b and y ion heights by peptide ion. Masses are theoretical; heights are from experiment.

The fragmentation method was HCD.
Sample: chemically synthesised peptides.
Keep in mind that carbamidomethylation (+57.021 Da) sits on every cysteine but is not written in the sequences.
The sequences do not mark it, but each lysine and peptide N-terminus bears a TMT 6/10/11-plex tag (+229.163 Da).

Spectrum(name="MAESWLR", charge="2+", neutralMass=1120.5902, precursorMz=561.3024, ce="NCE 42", mz_array=np.array([561.290, 175.119, 648.322, 361.211, 432.248, 761.394, 834.402, 288.203, 474.282, 690.357]), intensity_array=np.array([999, 854, 572, 196, 179, 102, 85, 68, 34, 34]), ann=["b3", "y1", "b4", "b1", "b2", "y6", "b5", "y2", "y3", "y5"])

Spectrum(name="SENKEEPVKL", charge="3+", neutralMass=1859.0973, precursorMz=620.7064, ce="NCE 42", mz_array=np.array([685.481, 588.319, 489.360, 523.798, 636.845, 446.245, 814.524, 317.202, 560.288, 686.380, 459.276, 707.937, 588.428, 772.458, 943.566, 1175.631, 1046.588, 650.916, 917.546, 1371.752, 132.102]), intensity_array=np.array([999, 649, 529, 370, 370, 320, 250, 220, 190, 190, 140, 130, 120, 110, 100, 100, 70, 60, 40, 40, 20]), ann=["y4", "b6 2+", "y2", "b5 2+", "b7 2+", "b2", "y5", "b1", "b3", "b8 2+", "b4 2+", "y8 2+", "y3", "y9 2+", "y6", "b6", "b5", "y7 2+", "b4", "b8", "y1"])

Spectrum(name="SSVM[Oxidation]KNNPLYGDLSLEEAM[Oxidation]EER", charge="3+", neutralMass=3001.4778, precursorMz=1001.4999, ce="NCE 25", mz_array=np.array([723.413, 618.345, 890.969, 804.945, 947.511, 304.162, 175.119, 561.323, 666.871, 317.202, 780.319, 833.455, 991.027, 404.234, 503.303, 651.277, 909.362, 884.409, 433.204, 504.302, 650.338]), intensity_array=np.array([999, 964, 758, 586, 379, 344, 310, 172, 172, 138, 138, 138, 138, 103, 103, 103, 103, 69, 34, 34, 34]), ann=["b9 2+", "b7 2+", "b12 2+", "b10 2+", "b13 2+", "y2", "y1", "b6 2+", "b8 2+", "b1", "y6", "b11 2+", "b14 2+", "b2", "b3", "y5", "y7", "y15 2+", "y3", "b5 2+", "b4"])

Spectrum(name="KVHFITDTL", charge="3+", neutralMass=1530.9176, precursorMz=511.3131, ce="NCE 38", mz_array=np.array([412.281, 485.816, 650.395, 542.358, 132.102, 233.150, 343.752, 592.881, 294.218, 587.428, 686.497, 700.919, 823.555]), intensity_array=np.array([999, 709, 440, 240, 140, 100, 90, 90, 30, 30, 30, 20, 20]), ann=["b3 2+", "b4 2+", "b7 2+", "b5 2+", "y1", "y2", "b2 2+", "b6 2+", "b1 2+", "b1", "b2", "b8 2+", "b3"])

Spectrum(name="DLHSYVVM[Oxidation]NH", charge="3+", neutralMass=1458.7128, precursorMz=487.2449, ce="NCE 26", mz_array=np.array([341.690, 298.174, 472.756, 458.281, 345.197, 423.221, 516.224, 615.292, 156.077, 595.340, 865.387, 558.269, 778.355, 522.290, 270.120, 417.155, 595.807, 652.829, 682.372, 501.727, 433.197, 845.435, 944.504, 389.681]), intensity_array=np.array([999, 927, 637, 608, 579, 507, 478, 463, 405, 333, 304, 275, 203, 188, 145, 145, 116, 101, 72, 58, 43, 43, 43, 29]), ann=["b4 2+", "b3 2+", "b6 2+", "b2", "b1", "b5 2+", "y4", "y5", "y1", "b3", "y7", "y9 2+", "y6", "b7 2+", "y2", "y3", "b8 2+", "b9 2+", "b4", "y8 2+", "y7 2+", "b5", "b6", "y6 2+"])